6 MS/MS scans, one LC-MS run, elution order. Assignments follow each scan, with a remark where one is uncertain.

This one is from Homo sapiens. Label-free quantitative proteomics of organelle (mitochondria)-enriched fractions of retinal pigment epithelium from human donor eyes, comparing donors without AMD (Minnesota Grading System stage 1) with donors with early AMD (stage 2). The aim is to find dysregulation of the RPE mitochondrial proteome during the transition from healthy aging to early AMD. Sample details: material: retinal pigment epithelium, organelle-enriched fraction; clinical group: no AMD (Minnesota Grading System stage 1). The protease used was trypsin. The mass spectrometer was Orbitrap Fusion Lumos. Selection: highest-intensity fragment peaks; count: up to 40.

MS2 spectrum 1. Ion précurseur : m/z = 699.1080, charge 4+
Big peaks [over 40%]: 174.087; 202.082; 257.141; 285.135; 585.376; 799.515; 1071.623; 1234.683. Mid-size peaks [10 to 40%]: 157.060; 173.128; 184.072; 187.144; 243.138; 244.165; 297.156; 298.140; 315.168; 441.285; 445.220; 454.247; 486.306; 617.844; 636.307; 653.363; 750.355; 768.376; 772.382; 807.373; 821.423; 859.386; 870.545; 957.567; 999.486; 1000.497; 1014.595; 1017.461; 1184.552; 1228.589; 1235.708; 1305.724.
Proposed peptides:
1) NSLEEFRPEASARAYGGSATIVNKPK selected as M+1: 0.85
2) N(+0.98)SLEEFRPEASARAYGGSATIVNKPK: 0.05
The 1 Da shift has two readings: isotope or deamidation.
Fragment ions, taking the likeliest candidate: y2 +PK = 244.165, y4 +NK = 486.306, y5 +V = 585.376, y7 +TI = 799.515, y8 +A = 870.545, y9 +S = 957.567, y10 +G = 1014.595, y11 +G = 1071.623, y12 +Y = 1234.683, y12^2 = 617.844, y13 +A = 1305.724, y13^2 = 653.363, b2 +NS = 202.082, b3 +L = 315.168, b2-H2O = 184.072, b3-H2O = 297.156, b3-NH3 = 298.140, b7-NH3 = 859.386, a2 = 174.087

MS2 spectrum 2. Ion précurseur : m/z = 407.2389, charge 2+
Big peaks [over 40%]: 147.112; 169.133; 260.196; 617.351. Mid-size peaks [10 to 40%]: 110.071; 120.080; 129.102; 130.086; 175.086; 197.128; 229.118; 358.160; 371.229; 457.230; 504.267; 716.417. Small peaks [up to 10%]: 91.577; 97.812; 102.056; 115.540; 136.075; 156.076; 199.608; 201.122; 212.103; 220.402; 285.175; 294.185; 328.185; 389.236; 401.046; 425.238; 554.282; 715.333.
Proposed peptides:
1) PVLDEIK: 0.99
Fragment ions: y1 +K = 147.112, y2 +I = 260.196, y3 +E = 389.236, y4 +D = 504.267, y5 +L = 617.351, y6 +V = 716.417, b2 +PV = 197.128, b4 +LD = 425.238, b5 +E = 554.282, y1-H2O = 129.102, y1-NH3 = 130.086, y3-H2O = 371.229, a2 = 169.133, internal-LD-CO = 201.122, internal-LD = 229.118, internal-VLD = 328.185, internal-LDE = 358.160, internal-VLDE = 457.230, E immonium = 102.056

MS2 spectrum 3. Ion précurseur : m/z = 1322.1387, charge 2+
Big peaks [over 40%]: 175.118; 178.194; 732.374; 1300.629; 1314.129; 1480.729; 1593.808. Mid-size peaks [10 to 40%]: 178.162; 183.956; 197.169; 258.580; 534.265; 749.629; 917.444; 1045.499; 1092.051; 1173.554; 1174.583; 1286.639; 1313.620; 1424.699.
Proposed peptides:
1) GVFDC(+57.02)RTN(+0.98)VLGHLQQGGAPTPFDR: 0.75
2) GVFDC(+57.02)RTNVLGHLQQGGAPTPFDR selected as M+1: 0.15
The 1 Da shift has two readings: isotope or deamidation.
Fragment ions, taking the likeliest candidate: y1 +R = 175.118, y4 +PFD = 534.265, y6 +PT = 732.374, y9 +GGA = 917.444, y10 +Q = 1045.499, y11 +Q = 1173.554, y12 +L = 1286.639, y14 +GH = 1480.729, y15 +L = 1593.808, parent-NH3^2 = 1313.620, parent-NH3^2 isotope = 1314.129

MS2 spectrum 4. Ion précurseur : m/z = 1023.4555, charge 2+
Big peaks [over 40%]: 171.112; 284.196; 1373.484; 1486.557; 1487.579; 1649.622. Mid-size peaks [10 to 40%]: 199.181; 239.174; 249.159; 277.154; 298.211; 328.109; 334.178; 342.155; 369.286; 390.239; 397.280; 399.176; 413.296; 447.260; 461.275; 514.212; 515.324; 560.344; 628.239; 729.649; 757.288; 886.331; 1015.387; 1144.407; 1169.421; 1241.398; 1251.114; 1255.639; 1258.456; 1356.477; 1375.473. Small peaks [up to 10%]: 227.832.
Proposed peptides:
1) VALLYLDNEEEENDGHW: 0.99
Fragment ions: y2 +HW = 342.155, y3 +G = 399.176, y5 +ND = 628.239, y6 +E = 757.288, y7 +E = 886.331, y9 +EE = 1144.407, y10 +N = 1258.456, y11 +D = 1373.484, y12 +L = 1486.557, y13 +Y = 1649.622, b2 +VA = 171.112, b3 +L = 284.196, b4 +L = 397.280, b5 +Y = 560.344, a4 = 369.286, internal-LY-CO = 249.159, internal-LY = 277.154, internal-ALL = 298.211, internal-LLY = 390.239, internal-ALLY = 461.275

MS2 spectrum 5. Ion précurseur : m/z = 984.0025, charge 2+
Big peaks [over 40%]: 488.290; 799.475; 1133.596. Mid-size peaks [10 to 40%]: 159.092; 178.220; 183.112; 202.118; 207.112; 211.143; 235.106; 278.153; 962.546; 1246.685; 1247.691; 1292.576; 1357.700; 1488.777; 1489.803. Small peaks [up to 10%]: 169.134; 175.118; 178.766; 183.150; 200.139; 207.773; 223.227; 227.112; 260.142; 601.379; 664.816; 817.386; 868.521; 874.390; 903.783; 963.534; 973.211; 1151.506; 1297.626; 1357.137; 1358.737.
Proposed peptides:
1) SFSRN(+0.98)QLGNYPTLPLMK: 0.75
2) SFSRNQ(+0.98)LGNYPTLPLMK: 0.10
Fragment ions, taking the likeliest candidate: y2 +MK = 278.153, y4 +PL = 488.290, y5 +L = 601.379, y7 +PT = 799.475, y8 +Y = 962.546, y10 +GN = 1133.596, y11 +L = 1246.685, b2 +SF = 235.106, y2-H2O = 260.142, y12-NH3 = 1357.700, b7-NH3 = 817.386, b8-NH3 = 874.390, b10-NH3 = 1151.506, a2 = 207.112, internal-LP-CO = 183.150, internal-LP = 211.143, y11 isotope = 1247.691

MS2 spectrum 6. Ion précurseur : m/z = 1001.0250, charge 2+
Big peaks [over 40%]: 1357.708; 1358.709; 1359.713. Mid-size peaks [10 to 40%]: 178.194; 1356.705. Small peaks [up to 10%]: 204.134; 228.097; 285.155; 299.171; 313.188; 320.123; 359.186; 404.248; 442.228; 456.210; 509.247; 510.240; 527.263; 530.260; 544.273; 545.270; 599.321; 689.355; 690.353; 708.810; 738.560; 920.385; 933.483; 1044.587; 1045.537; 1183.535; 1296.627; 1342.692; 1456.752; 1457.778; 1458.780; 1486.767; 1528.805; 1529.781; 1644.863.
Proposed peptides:
1) QLNSTVSSLHSRVDSLEK selected as M+1: 0.45
2) something unlisted: 0.55
Fragment ions: y8 = 933.483, y12 = 1357.708, y13 +V = 1456.752, y15 +ST = 1644.863, b5 = 544.273, y9-NH3^2 = 527.263, y12 isotope = 1358.709, y12 2nd isotope = 1359.713